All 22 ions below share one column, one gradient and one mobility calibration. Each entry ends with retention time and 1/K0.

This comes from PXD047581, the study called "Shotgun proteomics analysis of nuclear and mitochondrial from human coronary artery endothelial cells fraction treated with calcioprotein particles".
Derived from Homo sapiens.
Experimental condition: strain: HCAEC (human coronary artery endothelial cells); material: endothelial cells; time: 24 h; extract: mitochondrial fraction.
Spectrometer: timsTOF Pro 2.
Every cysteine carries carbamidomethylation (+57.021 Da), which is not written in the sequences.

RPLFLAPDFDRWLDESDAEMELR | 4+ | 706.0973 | 49.6 min | 0.905
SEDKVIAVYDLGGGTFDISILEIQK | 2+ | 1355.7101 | 50.7 min | 1.418
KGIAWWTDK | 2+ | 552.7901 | 23.3 min | 0.871
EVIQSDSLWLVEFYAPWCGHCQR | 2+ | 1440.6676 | 51.1 min | 1.392
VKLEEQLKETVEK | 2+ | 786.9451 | 17.9 min | 1.061
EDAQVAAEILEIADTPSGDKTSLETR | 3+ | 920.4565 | 44.0 min | 1.000
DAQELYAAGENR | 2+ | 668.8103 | 15.4 min | 0.937
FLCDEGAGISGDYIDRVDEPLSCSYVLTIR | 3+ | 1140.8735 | 47.9 min | 1.107
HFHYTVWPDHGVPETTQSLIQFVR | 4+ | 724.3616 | 42.6 min | 0.971
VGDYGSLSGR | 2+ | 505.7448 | 12.3 min | 0.829
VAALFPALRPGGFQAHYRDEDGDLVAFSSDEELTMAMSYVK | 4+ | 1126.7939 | 50.3 min | 1.105
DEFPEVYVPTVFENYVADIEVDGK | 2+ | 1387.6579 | 53.3 min | 1.365
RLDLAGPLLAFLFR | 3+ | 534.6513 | 53.3 min | 0.871
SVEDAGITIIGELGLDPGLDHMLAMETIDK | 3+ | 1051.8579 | 52.9 min | 1.077
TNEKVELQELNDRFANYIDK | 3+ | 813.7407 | 34.9 min | 0.955
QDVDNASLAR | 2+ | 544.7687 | 10.1 min | 0.846
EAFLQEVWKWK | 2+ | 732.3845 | 36.8 min | 1.012
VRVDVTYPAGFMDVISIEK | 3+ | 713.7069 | 46.7 min | 0.880
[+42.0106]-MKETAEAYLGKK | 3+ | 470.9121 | 21.1 min | 0.776
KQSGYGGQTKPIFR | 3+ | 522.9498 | 9.8 min | 0.836
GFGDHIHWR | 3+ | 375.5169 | 16.0 min | 0.705
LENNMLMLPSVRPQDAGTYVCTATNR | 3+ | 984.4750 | 40.9 min | 1.059